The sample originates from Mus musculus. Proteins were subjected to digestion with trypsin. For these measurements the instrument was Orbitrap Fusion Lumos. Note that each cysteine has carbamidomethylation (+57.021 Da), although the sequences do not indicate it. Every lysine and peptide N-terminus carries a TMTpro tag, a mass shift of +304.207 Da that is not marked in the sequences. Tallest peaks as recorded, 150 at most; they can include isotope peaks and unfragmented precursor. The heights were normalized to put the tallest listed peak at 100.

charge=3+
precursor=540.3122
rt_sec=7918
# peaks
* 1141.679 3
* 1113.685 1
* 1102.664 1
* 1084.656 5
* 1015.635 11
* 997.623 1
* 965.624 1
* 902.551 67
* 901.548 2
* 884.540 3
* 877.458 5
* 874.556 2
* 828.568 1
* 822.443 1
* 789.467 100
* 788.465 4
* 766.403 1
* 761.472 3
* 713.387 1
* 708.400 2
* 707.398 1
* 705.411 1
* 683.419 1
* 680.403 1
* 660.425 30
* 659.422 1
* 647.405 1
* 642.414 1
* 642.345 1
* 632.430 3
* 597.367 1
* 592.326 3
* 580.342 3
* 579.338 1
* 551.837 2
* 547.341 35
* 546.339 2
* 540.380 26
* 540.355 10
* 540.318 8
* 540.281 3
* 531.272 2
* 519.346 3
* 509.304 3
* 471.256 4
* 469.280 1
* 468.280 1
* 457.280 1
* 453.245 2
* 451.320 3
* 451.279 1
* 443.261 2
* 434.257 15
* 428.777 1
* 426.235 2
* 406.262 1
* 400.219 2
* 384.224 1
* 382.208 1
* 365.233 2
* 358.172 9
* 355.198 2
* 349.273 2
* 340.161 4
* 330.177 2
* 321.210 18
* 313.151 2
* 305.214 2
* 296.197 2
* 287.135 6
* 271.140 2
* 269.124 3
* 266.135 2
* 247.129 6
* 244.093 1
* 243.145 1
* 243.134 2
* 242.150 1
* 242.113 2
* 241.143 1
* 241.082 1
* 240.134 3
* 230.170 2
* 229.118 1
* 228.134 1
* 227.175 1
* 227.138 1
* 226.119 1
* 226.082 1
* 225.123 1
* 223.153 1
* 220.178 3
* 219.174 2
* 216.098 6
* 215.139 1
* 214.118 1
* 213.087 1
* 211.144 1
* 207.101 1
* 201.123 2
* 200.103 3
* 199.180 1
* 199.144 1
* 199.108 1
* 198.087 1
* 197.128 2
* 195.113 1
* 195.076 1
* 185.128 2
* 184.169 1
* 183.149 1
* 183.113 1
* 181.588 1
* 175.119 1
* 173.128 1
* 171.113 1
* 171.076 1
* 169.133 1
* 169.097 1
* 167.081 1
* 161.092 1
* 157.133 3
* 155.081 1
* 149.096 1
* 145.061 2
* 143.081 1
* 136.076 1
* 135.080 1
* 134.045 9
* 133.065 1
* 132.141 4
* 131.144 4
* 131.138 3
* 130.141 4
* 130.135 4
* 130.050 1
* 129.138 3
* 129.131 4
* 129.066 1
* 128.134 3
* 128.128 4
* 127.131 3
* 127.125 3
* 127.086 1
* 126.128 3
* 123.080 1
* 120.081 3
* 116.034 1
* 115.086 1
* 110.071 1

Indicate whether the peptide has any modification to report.
No modification to report.

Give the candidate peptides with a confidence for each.
ELIEIISGAAALD (99%)

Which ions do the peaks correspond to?
115.086 (internal AA-CO), 116.034 (y1-H2O), 126.128 (tag reporter), 127.125 (tag reporter), 127.131 (tag reporter), 128.128 (tag reporter), 128.134 (tag reporter), 129.066 (internal GA), 129.131 (tag reporter), 129.138 (tag reporter), 130.135 (tag reporter), 130.141 (tag reporter), 131.138 (tag reporter), 131.144 (tag reporter), 132.141 (tag reporter), 143.081 (internal AA), 145.061 (internal SG), 157.133 (internal AL-CO), 173.128 (internal IS-CO), 183.113 (internal IS-H2O), 185.128 (internal AL), 198.087 (internal SGA-H2O), 199.180 (internal LI-CO), 200.103 (internal GAA), 201.123 (internal IS), 214.118 (internal AAA), 215.139 (internal IE-CO), 216.098 (internal SGA), 225.123 (internal IE-H2O), 227.175 (internal LI), 229.118 (y2-H2O), 243.134 (internal IE), 247.129 (y2), 271.140 (internal GAAA), 287.135 (internal SGAA), 305.214 (tag ion), 406.262 (a1), 434.257 (b1), 519.346 (a2), 547.341 (b2), 632.430 (a3), 642.414 (b3-H2O), 660.425 (b3), 761.472 (a4), 789.467 (b4), 874.556 (a5), 884.540 (b5-H2O), 902.551 (b5), 997.623 (b6-H2O), 1015.635 (b6), 1084.656 (b7-H2O), 1102.664 (b7), 1141.679 (b8-H2O)

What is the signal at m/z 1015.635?
m/z 1015.635: b6, the first 6 residues (ELIEII), charge 1+.

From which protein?
ATP synthase F(1) complex subunit gamma, mitochondrial (Atp5f1c, Q91VR2), residues 286 to 298 (not unique: other genes encoding it, 1).

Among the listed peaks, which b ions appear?
b1, b2, b3, b4, b5, b6 and b7.

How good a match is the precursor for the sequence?
By calculation the m/z is 540.3123, which means an error of -0.1 ppm.